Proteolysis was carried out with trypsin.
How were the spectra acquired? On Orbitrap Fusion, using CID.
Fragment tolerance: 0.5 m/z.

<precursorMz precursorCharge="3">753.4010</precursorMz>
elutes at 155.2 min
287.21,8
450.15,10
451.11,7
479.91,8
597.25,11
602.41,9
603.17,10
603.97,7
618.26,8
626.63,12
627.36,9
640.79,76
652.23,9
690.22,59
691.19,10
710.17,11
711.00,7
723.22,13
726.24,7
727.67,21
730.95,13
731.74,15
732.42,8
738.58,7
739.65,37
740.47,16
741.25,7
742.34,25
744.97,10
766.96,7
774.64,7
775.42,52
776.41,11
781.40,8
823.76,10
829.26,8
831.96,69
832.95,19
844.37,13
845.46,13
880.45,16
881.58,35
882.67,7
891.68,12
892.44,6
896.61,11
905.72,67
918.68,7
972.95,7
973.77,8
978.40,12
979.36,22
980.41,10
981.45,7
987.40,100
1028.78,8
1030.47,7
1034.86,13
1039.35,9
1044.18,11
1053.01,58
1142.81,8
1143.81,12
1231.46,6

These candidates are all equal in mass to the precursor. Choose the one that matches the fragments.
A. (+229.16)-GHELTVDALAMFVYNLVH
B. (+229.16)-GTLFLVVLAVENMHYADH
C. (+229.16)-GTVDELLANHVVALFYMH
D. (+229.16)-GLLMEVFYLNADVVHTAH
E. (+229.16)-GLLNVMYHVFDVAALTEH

Candidate C: (+229.16)-GTVDELLANHVVALFYMH.

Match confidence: 99%
What each peak is:
y3	450.15
y4	597.25
y5	710.17
y6	781.40
y7	880.45
y8	979.36
b4	602.41
b6	844.37
b10++	640.79
b11++	690.22
b12++	739.65
b13++	775.42
b14++	831.96
b1 or y2	287.21
y8 M+1	980.41